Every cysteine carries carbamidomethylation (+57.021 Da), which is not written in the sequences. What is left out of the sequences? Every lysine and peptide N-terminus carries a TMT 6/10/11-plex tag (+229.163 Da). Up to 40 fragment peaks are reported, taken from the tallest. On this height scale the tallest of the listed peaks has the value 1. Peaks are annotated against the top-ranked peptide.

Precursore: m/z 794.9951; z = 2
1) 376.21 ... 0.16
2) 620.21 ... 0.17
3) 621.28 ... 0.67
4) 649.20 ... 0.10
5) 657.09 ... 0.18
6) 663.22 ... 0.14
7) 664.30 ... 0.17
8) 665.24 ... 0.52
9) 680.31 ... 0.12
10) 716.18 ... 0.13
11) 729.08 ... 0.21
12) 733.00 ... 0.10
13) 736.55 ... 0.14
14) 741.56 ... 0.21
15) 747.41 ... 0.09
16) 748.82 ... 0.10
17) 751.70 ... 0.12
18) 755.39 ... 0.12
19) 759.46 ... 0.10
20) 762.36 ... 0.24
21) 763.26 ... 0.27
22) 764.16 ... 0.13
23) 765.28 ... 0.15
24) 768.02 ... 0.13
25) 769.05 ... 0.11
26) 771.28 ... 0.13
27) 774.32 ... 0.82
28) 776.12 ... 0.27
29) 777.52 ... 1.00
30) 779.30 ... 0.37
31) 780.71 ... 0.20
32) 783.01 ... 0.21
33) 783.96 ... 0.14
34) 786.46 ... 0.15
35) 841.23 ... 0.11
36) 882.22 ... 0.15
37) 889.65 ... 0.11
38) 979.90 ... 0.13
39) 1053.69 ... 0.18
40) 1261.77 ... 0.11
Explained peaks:
ion	m/z
y1	376.21
y4	663.22
y5	776.12
y6	889.65
Assignment: VHAYIISSLK
Est. probability: 0.90
Other possibilities: none
Calculated mass: 1587.9754 Da
Error: +0.2 ppm
Share of listed intensity explained: 8%
Backbone bonds with an ion: 4 of 9
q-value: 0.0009
Observed mass: 1587.976 Da
Order not shown by the fragments: V1-Y4, S7-L9

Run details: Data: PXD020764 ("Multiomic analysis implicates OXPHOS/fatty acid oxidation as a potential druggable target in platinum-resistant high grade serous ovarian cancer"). The sample is from Homo sapiens. Experimental condition: material: cells; health: high grade serous ovarian cancer; extract: acetyl-lysine peptide enrichment (acetylome); multiplexed conditions: cell line pairs (platinum-sensitive and resistant), carboplatin 8 h, 24 h or vehicle, plus bridge channel. Cleaved with trypsin. The spectra come from Orbitrap Fusion, and fragmentation was by CID. Fragment m/z values are accurate only to about 0.5.